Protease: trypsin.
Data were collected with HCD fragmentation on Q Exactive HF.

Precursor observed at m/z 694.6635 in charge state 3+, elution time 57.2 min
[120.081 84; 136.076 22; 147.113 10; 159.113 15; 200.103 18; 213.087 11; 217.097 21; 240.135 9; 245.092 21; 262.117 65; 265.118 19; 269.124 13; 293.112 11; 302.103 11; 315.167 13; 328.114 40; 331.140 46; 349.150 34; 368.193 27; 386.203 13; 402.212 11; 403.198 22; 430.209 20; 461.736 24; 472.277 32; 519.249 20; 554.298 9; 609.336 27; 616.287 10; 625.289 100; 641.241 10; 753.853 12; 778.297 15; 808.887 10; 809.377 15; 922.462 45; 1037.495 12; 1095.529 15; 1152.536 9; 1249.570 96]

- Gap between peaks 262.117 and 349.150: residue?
  Taking the difference yields 87.033, in agreement with serine (S), residue mass 87.032.

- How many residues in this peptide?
  Residue count: 19.

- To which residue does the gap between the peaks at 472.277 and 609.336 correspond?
  Measured gap 137.059 versus residue mass 137.059: a match to histidine (H).

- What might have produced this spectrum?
  FNSVQASVPDDPTDHPLDK
Est. probability: 99%

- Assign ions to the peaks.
  147.113 y1+
472.277 y4+
609.336 y5+
922.462 y8+
461.736 y8++
1037.495 y9+
519.249 y9++
1249.570 y11+
625.289 y11++
753.853 y14++
262.117 b2+
349.150 b3+
616.287 y11-H2O++
808.887 y15-H2O++
809.377 y15-NH3++
245.092 b2-NH3+
331.140 b3-H2O+
430.209 b4-H2O+
200.103 int(QA)
213.087 int(PD)
315.167 int(SVQ)
328.114 int(PDD)
386.203 int(SVQA)
641.241 int(PDDPTD)
120.081 Imm-F

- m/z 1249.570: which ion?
  The peak at m/z 1249.570 comes from y11+, that is, the last 11 residues (PDDPTDHPLDK), charge 1+.

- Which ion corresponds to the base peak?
  The m/z 625.289 peak is y11++, meaning the last 11 residues (PDDPTDHPLDK), charge 2+.